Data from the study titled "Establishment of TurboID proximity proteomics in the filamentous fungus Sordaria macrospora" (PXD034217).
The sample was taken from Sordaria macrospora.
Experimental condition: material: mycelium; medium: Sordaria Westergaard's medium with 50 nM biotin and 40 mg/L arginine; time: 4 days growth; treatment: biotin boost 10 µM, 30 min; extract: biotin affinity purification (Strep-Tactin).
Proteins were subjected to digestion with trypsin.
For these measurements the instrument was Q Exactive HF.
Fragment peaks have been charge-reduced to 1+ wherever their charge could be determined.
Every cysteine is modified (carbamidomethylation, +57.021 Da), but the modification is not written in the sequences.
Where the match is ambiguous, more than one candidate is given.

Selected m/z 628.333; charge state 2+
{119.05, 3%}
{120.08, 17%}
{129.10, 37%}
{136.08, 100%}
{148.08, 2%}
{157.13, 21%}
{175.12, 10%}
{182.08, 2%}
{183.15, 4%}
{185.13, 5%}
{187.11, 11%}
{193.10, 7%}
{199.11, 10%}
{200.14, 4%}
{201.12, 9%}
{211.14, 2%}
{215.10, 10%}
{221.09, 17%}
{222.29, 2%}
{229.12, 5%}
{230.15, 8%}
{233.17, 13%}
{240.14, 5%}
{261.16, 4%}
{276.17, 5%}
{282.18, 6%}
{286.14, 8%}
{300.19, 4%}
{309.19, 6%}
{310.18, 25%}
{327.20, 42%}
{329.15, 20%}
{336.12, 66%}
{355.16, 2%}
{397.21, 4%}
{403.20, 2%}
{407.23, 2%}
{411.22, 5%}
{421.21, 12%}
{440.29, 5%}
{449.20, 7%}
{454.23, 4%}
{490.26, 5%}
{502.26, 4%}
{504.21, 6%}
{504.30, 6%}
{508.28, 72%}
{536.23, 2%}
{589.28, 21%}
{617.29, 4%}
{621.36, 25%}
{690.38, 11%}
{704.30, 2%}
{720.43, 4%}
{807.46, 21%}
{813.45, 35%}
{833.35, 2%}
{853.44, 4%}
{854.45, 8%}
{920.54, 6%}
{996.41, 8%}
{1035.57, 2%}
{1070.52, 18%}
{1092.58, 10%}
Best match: YGDLSVLPTKY
Estimated confidence: secure
Could also be: none in contention
Cleavages seen: 10 of 10; Neutral mass: 1254.651 Da; Residues the ladder does not order: none
Identified fragments: 136.08: Y immonium, 182.08: y1, 183.15: LP-CO internal, 187.11: SV internal, 193.10: a2, 199.11: PT internal, 201.12: LS internal, 211.14: LP internal, 221.09: b2, 229.12: DL internal, 230.15: TK internal, 282.18: LSV-H2O internal, 286.14: GDL internal, 300.19: LSV internal, 309.19: PTK-H2O internal, 310.18: y2, 327.20: PTK internal, 336.12: b3, 411.22: y3, 421.21: a4, 440.29: LPTK internal, 449.20: b4, 490.26: y4-H2O, 508.28: y4, 536.23: b5, 617.29: b6-H2O, 621.36: y5, 720.43: y6, 807.46: y7, 920.54: y8, 1035.57: y9, 1092.58: y10